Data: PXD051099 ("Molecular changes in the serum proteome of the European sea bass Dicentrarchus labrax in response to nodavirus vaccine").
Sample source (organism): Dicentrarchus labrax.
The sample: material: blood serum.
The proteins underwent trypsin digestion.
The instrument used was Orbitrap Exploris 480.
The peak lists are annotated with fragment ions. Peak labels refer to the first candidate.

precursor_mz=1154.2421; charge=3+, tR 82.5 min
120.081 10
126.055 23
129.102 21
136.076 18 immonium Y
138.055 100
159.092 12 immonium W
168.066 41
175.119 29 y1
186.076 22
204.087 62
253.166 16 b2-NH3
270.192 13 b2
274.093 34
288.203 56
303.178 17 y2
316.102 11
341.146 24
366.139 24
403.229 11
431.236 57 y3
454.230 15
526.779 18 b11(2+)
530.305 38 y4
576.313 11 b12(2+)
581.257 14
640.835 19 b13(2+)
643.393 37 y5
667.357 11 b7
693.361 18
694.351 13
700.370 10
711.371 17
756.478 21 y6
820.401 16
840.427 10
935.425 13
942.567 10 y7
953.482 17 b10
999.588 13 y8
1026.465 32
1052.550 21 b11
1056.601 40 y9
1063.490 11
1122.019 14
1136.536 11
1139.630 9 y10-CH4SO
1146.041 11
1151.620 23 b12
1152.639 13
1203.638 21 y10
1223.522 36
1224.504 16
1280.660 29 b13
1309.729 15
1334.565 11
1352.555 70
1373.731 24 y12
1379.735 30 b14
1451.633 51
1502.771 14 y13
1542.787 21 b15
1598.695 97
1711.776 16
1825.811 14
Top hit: IRPGGADSAQVVEVYC[Carbamidomethyl]QQEGLM[Oxidation]GGWLLVQQR
Conf.: firm, 99%
Elemental formula: C149H238N44O47S2 | Calculated monoisotopic mass: 3459.7027 Da | Bonds covered: 20 of 30 | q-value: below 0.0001 | Taxon: Dicentrarchus labrax | Neutral mass: 3459.704 Da | Residues the ladder does not order: I1-R2, P3-D7, S8-Q10, C16-Q18, G20-L21